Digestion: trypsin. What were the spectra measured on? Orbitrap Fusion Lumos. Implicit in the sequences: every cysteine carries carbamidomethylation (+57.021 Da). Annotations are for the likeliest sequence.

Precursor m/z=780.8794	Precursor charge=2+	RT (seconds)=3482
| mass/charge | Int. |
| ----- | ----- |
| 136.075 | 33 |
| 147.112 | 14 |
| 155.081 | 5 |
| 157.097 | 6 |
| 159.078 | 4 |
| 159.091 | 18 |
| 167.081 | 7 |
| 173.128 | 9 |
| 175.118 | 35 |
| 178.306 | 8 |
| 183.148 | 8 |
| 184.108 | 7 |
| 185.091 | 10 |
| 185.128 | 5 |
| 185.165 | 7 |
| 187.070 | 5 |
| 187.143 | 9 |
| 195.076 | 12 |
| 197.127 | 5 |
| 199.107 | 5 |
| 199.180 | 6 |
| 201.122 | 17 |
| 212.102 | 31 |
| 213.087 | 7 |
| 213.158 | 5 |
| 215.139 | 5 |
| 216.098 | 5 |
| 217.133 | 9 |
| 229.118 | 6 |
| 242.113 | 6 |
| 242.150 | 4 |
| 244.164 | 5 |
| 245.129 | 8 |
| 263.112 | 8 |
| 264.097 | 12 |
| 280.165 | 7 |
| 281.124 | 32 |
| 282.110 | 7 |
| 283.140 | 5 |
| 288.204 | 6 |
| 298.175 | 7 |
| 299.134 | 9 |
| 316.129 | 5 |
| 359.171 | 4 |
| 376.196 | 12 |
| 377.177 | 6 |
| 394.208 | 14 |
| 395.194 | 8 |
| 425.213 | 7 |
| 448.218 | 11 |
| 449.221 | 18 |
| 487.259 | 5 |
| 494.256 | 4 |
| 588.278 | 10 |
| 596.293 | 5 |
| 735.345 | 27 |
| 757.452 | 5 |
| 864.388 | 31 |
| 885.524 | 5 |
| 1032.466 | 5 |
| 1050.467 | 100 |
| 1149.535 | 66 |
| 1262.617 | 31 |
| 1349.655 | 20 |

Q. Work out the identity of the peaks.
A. {"y1": 175.118, "y3": 425.213, "y4": 588.278, "y5": 735.345, "y6": 864.388, "y7": 1050.467, "y8": 1149.535, "y9": 1262.617, "y10": 1349.655, "b2": 212.102, "b3": 299.134, "b2-NH3": 195.076, "b3-H2O": 281.124, "b3-NH3": 282.110, "b4-H2O": 394.208, "b4-NH3": 395.194, "b5-NH3": 494.256, "a2": 184.108, "int PS-CO": 157.097, "int PS-H2O": 167.081, "int SL-CO": 173.128, "int PS": 185.091, "int LV-CO": 185.165, "int SL": 201.122, "int LV": 213.158, "int PSL-H2O": 280.165, "int PSL": 298.175, "int WE": 316.129, "Y immonium": 136.075, "W immonium": 159.091}

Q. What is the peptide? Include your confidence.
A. NPSLVWEFYSYR (confident, 99%)

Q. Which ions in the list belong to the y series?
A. y1, y3, y4, y5, y6, y7, y8, y9 and y10.

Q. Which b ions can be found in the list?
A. b2 and b3.